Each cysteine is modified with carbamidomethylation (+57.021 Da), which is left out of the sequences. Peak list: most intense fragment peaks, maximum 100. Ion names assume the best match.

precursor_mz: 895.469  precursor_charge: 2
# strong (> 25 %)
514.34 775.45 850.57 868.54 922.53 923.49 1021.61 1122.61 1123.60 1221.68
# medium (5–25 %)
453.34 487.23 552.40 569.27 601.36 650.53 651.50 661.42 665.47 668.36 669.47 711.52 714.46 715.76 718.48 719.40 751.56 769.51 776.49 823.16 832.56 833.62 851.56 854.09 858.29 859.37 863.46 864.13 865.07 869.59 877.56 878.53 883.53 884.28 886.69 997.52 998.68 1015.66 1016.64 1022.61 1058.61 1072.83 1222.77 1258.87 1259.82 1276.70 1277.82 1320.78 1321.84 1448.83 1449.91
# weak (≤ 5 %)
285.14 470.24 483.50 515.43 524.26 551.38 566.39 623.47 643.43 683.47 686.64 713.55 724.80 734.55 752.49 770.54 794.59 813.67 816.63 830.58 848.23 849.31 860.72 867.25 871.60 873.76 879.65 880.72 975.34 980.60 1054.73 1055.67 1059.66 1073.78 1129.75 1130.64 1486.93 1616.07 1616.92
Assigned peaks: b5-NH3 = 453.34, b5 = 470.24, y4 = 514.34, y4 M+1 = 515.43, b6-H2O = 551.38, b6-NH3 = 552.40, b6 = 569.27, y5-H2O = 643.43, b7-H2O = 650.53, y5 = 661.42, b7 = 668.36, y6 = 718.48, y6 M+1 = 719.40, b8-H2O = 751.56, b8 = 769.51, b8 M+1 = 770.54, y7 = 775.45, y7 M+1 = 776.49, b9-H2O = 850.57, b9 = 868.54, b9 M+1 = 869.59, precursor-H2O++ = 886.69, y8 = 922.53, y8 M+1 = 923.49, b10-H2O = 997.52, b10-H2O M+1 = 998.68, b10 = 1015.66, b10 M+1 = 1016.64, y9 = 1021.61, y9 M+1 = 1022.61, b11-NH3 = 1055.67, y10 = 1122.61, y10 M+1 = 1123.60, b12 = 1129.75, b12 M+1 = 1130.64, y11 = 1221.68, y11 M+1 = 1222.77, b13 = 1276.70, b13 M+1 = 1277.82, y12 = 1320.78, y12 M+1 = 1321.84, y13 = 1448.83, y13 M+1 = 1449.91, b15 = 1486.93
Ranking:
1) GQGVQVVTVFGGM(ox)PIER - 0.99
Formula: C78H128N22O24S | Theoretical neutral mass: 1788.9193 Da | Source protein: DEAD-box ATP-dependent RNA helicase CshA (cshA, Q99SH6) | Residues: 95-111 | Neutral mass: 1788.923 Da

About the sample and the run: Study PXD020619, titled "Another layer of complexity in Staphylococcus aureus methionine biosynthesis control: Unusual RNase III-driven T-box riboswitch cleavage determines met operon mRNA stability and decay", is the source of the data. The sample is from Staphylococcus aureus subsp. aureus str. Newman. Recorded for this sample: strain: Newman; material: cells; medium: chemically defined medium without methionine; treatment: methionine addition after methionine deprivation; dose: 10 mM methionine; time: 60 min after methionine addition; method: Orbitrap Elite, label-free. Proteolysis: trypsin. These are CID spectra. Expect fragment mass errors of up to 0.5 m/z.